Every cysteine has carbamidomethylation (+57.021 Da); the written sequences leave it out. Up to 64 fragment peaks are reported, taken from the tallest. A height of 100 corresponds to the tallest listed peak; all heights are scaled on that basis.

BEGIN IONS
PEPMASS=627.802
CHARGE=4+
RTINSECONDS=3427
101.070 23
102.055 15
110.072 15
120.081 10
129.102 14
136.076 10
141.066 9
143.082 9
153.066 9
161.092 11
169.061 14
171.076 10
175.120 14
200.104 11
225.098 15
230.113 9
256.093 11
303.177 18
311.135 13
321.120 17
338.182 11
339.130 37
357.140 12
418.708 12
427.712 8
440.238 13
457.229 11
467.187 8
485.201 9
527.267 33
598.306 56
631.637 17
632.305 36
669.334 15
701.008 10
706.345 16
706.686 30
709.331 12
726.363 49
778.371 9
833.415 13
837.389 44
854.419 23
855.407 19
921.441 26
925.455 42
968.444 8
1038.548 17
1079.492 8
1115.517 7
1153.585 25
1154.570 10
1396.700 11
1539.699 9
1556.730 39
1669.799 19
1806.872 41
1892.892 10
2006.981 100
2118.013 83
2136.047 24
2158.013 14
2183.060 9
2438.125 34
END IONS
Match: EGSTQLSHICELDLAQQASHQR (almost certain, 99%)
Modified residues: only the fixed ones; Molecular formula: C102H166N34O38S; Calculated monoisotopic mass: 2507.1823 Da; Matched intensity: 42%; Cleavages seen: 13 of 21; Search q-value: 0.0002; From protein: Pyruvate kinase (Pykl2, Q9VQH0); Location: 11-32; Neutral mass: 2507.179 Da; Stretches of unproven order: E1-Q5, S7-I9, C10-L12
Identified fragments:
- 598.306: y(5)
- 726.363: y(6)
- 837.389: y(7)-NH3
- 925.455: y(8)
- 527.267: y(4)
- 1153.585: y(10)
- 101.070: imm Q
- 854.419: y(7)
- 303.177: y(2)
- 631.637: y(16)³⁺
- 1038.548: y(9)
- 110.072: imm H
- 669.334: y(17)³⁺
- 102.055: a(1)
- 169.061: b(2)-H2O
- 175.120: y(1)
- 440.238: y(3)
- 357.140: b(4)-H2O
- 418.708: y(7)-H2O²⁺
- 709.331: y(6)-NH3
- 200.104: y(5)³⁺
- 338.182: int(LSH)
- 256.093: b(3)-H2O
- 1892.892: y(16)
- 485.201: b(5)-H2O
- 778.371: y(13)²⁺
- 427.712: y(7)²⁺

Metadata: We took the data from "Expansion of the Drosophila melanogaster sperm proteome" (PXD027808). Species of origin: Drosophila melanogaster. Recorded for this sample: strain: w1118; material: sperm from seminal vesicles; time: 7 days old; medium: cornmeal medium. Digestion enzyme: trypsin. Spectrometer: Q Exactive.